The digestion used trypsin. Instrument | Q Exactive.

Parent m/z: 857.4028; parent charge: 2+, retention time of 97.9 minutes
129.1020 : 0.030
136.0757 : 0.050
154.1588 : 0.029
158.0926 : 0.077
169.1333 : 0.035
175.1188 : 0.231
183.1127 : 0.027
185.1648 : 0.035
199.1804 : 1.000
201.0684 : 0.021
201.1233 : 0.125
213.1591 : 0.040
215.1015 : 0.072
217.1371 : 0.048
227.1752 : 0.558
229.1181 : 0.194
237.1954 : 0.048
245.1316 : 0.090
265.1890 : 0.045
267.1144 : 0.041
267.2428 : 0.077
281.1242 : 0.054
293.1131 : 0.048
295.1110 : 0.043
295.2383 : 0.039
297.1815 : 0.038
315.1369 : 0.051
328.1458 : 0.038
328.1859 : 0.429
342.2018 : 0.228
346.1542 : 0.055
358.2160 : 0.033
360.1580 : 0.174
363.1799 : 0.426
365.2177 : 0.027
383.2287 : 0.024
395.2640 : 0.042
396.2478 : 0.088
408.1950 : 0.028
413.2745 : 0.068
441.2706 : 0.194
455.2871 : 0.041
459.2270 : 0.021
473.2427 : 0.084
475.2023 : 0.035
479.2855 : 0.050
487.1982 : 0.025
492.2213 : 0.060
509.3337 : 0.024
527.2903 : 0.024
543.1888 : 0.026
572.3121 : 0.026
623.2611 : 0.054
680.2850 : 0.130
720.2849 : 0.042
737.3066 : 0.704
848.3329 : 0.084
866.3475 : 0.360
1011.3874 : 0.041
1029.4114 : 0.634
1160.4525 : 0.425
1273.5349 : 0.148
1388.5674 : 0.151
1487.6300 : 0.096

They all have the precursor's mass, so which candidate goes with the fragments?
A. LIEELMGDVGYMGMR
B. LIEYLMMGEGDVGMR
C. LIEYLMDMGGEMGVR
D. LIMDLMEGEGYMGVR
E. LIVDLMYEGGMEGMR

Candidate E: LIVDLMYEGGMEGMR.

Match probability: 99%
What each peak is:
imm Y 136.0757
y1-NH3 158.0926
y1 175.1188
int. IV-CO 185.1648
a2 199.1804
int. DL-CO 201.1233
int. IV 213.1591
int. VD 215.1015
int. LM-CO 217.1371
b2 227.1752
int. DL 229.1181
int. LM 245.1316
int. MY-CO 267.1144
int. YE 293.1131
int. MY 295.1110
int. IVD 328.1859
y3-NH3 346.1542
int. DLM 360.1580
y3 363.1799
int. LMY 408.1950
a4 413.2745
b4 441.2706
int. VDLM 459.2270
y4 492.2213
y5 623.2611
y6 680.2850
y7-NH3 720.2849
y7 737.3066
y8-H2O 848.3329
y8 866.3475
y9 1029.4114
y10 1160.4525
y11 1273.5349
y12 1388.5674
y13 1487.6300